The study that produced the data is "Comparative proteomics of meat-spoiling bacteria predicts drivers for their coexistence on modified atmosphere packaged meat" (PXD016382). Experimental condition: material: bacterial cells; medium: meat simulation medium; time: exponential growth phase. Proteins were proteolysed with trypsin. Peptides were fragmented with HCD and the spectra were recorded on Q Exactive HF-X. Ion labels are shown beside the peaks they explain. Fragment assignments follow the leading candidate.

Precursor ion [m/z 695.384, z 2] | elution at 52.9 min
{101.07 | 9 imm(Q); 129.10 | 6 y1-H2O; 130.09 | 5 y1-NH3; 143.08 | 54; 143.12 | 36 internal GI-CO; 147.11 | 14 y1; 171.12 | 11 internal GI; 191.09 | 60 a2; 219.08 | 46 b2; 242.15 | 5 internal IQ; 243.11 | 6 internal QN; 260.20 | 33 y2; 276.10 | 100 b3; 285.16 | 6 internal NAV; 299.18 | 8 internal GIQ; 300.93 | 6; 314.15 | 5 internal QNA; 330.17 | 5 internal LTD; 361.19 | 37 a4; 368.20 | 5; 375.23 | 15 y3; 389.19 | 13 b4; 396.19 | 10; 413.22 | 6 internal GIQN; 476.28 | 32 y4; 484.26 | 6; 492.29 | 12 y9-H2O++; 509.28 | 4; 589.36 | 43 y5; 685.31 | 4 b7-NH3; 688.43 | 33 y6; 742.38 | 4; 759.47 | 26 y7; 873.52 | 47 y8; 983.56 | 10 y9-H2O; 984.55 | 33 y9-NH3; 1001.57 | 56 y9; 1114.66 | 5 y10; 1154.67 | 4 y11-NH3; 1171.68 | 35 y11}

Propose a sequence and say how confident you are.
SMGIQNAVLTDLK
Conf.: 99%